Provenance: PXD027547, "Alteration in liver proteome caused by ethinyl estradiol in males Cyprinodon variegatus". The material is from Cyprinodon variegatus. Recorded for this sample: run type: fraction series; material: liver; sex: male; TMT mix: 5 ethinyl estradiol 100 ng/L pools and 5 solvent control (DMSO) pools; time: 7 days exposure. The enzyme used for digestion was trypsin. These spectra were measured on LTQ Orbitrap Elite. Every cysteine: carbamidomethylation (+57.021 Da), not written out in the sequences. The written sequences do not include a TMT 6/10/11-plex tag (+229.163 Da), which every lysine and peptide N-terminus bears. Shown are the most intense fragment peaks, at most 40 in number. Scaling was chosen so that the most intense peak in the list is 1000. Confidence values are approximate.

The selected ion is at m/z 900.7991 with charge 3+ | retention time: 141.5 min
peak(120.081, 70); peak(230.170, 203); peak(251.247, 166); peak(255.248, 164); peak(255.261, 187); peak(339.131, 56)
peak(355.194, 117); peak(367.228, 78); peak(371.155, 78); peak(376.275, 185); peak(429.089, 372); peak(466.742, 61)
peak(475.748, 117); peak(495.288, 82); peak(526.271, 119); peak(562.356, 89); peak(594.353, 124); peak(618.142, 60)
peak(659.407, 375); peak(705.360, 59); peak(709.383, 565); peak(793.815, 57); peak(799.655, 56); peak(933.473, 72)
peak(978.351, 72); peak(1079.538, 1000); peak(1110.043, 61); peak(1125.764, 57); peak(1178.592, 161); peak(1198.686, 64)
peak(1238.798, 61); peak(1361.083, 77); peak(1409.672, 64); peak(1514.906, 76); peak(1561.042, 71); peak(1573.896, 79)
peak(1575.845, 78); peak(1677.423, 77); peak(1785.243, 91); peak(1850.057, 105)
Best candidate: HQVDPSGEVLLFSEGGCPWK
Confidence in the match: 99%
Chemical formula: C116[13C]8H188N28[15N]2O35S
Precursor mass error: -1.1 ppm
Cleavages seen: 12 of 19
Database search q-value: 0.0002
Order taken from the database: P5-G7, L11-E14, G15-C17
Explained peaks: 120.081 (Imm-F), 230.170 (intact tag), 355.194 (b4++), 367.228 (b1), 371.155 (PSGE internal), 376.275 (y1), 466.742 (b7-H2O++), 475.748 (b7++), 495.288 (b2), 562.356 (y2), 594.353 (b3), 659.407 (y3), 705.360 (y10++), 709.383 (b4), 933.473 (y6), 1079.538 (b8), 1178.592 (b9)